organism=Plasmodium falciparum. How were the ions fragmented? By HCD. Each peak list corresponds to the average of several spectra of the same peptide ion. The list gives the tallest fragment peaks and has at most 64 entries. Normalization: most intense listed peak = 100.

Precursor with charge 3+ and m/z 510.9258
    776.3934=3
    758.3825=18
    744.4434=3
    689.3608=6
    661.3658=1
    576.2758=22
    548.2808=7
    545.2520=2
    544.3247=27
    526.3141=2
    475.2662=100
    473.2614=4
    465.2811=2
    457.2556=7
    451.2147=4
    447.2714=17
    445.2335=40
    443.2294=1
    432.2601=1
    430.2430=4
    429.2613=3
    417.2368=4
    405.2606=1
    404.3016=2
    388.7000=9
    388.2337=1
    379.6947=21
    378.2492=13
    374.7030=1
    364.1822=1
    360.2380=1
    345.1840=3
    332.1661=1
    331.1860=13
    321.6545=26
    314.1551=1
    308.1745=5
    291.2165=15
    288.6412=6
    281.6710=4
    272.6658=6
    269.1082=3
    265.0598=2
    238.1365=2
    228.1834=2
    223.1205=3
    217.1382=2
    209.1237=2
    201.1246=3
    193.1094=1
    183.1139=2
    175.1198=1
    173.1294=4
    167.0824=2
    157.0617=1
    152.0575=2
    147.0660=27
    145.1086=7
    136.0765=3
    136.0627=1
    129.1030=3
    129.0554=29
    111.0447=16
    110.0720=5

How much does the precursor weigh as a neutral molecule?
Taking the proton mass 1.00728 off the m/z and then multiplying by 3 gives 1529.756 Da.

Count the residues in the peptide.
Residues: 10.

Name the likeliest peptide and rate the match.
[iTRAQ4plex]-YHMISLPS[Phospho]SK[iTRAQ4plex]
Reliability: fairly confident, 90%
Not ruled out: [iTRAQ4plex]-YHMISLPSS[Phospho]K[iTRAQ4plex], doubtful, 5%

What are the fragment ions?
b2 445.23
y4-H3PO4 544.32
y4++ 321.65
b3 576.28
b5-H2O++ 379.69
b5-H2O 758.38
y3-H3PO4 447.27
y1 291.22
y2 378.25
b5++ 388.70
a3 548.28
tag ion 145.11
y4-H3PO4++ 272.67
b4 689.36
b3++ 288.64
b1 308.17
immonium H 110.07
a2 417.24
internal-IS-CO 173.13
internal-HM 269.11
internal-IS 201.12
immonium Y 136.08
b5 776.39
b2++ 223.12
b4++ 345.18
y6-H3PO4 744.44
y3 545.25
internal-IS-H2O 183.11
internal-PS[Phospho] 265.06
a4 661.37
internal-MIS-H2O 314.16
y2-H2O 360.24
internal-MIS 332.17